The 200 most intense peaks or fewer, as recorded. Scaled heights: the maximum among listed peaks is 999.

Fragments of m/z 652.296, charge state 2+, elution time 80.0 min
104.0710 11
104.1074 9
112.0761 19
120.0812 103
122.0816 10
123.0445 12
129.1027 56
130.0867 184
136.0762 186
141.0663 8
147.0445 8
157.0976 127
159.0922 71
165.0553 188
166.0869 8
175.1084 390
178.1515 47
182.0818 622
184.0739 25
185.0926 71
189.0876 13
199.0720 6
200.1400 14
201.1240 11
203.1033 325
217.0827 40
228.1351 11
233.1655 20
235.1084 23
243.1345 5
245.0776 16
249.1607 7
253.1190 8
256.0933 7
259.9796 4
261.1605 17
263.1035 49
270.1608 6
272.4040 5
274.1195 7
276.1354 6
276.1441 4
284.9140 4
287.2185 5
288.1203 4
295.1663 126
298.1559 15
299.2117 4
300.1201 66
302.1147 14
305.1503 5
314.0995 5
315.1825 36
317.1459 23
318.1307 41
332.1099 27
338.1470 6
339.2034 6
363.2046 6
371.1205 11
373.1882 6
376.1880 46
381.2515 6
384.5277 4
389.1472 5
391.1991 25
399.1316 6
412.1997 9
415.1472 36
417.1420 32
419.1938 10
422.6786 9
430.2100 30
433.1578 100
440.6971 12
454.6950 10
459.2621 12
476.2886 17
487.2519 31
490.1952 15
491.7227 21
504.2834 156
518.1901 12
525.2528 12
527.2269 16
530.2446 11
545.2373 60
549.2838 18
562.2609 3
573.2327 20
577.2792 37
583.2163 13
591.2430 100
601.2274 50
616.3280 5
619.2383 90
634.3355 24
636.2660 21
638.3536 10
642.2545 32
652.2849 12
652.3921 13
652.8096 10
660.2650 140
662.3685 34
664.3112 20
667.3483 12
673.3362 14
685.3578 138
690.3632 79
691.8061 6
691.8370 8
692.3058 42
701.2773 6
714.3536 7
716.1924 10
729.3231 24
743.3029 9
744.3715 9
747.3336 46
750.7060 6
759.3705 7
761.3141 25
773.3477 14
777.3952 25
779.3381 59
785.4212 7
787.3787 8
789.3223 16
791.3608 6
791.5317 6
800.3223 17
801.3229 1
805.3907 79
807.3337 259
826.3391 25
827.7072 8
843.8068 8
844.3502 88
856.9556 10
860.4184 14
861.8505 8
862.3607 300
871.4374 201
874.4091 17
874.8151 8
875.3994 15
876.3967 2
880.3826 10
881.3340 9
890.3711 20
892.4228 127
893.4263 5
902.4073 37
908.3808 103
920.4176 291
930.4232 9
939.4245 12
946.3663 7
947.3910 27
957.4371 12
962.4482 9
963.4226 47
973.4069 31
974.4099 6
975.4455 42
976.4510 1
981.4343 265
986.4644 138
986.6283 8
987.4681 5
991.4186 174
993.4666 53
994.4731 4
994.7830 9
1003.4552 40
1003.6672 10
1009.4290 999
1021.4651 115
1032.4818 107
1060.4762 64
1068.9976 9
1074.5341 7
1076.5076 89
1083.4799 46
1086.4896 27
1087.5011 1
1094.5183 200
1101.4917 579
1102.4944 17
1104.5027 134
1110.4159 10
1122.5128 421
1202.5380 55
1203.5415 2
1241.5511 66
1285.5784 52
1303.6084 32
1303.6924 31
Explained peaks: 120.08 -> immonium F | 136.08 -> immonium Y | 159.09 -> immonium W | 175.11 -> a2 | 182.08 -> y1 | 185.09 -> b2-H2O | 189.09 -> int. TD-CO | 199.07 -> int. TD-H2O | 203.10 -> b2 | 217.08 -> int. TD | 233.17 -> int. FL-CO | 235.11 -> int. DF-CO | 261.16 -> int. FL | 263.10 -> int. DF | 274.12 -> int. DW-CO | 295.17 -> y2 | 300.12 -> b3-H2O | 302.11 -> int. DW | 314.10 -> int. TDD-H2O | 315.18 -> int. WK | 318.13 -> b3 | 332.11 -> int. TDD | 376.19 -> int. DFL | 391.20 -> int. KDF | 415.15 -> b4-H2O | 417.14 -> int. DDW | 422.68 -> b7-H2O^2 | 430.21 -> int. DWK | 433.16 -> b4 | 504.28 -> int. KDFL | 518.19 -> int. TDDW | 545.24 -> int. DDWK | 577.28 -> int. WKDF | 591.24 -> a5 | 601.23 -> b5-H2O | 619.24 -> b5 | 667.35 -> y5-H2O | 685.36 -> y5 | 729.32 -> b6-H2O | 747.33 -> b6 | 844.35 -> b7-H2O | 862.36 -> b7 | 871.44 -> y6 | 981.43 -> a8 | 986.46 -> y7 | 987.47 -> y7 iso1 | 991.42 -> b8-H2O | 1009.43 -> b8 | 1083.48 -> y8-H2O | 1094.52 -> a9 | 1101.49 -> y8 | 1102.49 -> y8 iso1 | 1104.50 -> b9-H2O | 1122.51 -> b9 | 1202.54 -> y9 | 1203.54 -> y9 iso1
Possible identities:
- TTDDWKDFLY, very high
PTMs: none
Elemental formula: C61H82N12O20
Cleavages seen: 9 of 9
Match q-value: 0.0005
Protein's organism: Homo sapiens
Neutral mass: 1302.577 Da

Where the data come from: The biological source of the sample is Homo sapiens. Recorded for this sample: strain: HCT116; material: colon cancer cells. Take into account that no protease digestion was applied to these peptides. Source instrument: Orbitrap Fusion Lumos.